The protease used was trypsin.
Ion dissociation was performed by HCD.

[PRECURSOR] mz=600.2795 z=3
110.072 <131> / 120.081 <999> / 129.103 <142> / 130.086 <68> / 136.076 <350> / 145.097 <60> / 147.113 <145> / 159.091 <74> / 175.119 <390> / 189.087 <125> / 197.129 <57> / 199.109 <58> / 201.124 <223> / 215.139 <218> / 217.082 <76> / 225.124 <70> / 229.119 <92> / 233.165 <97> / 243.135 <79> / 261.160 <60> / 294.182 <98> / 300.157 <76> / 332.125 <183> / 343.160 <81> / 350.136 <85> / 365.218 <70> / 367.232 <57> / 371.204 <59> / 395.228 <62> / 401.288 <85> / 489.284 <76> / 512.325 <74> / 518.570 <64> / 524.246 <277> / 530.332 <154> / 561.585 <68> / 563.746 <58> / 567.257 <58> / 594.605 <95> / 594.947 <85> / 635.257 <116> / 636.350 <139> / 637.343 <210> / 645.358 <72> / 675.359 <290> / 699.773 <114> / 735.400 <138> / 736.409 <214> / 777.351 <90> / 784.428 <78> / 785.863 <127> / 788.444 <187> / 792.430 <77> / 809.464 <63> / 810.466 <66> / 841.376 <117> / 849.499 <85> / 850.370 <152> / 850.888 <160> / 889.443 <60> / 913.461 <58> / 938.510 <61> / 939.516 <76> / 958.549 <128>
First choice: VENQEGVVNFDEILR, carrying a calcium ion in place of two protons (+37.947 Da) at an undetermined site, 90%
Precursor neutral mass: 1797.817 Da
Ions assigned: immonium F at 120.081; y(1) at 175.119; a(2) at 201.124; b(2) at 229.119; b(3) at 343.160; y(3) at 401.288; y(4)-H2O at 512.325; y(13)³⁺ at 524.246; y(4) at 530.332; y(14)³⁺ at 567.257; parent-NH3³⁺ at 594.605; y(5) at 645.358; y(13)-NH3²⁺ at 777.351; y(13)²⁺ at 785.863; y(6) at 792.430; y(14)-H2O²⁺ at 841.376; y(7)-NH3 at 889.443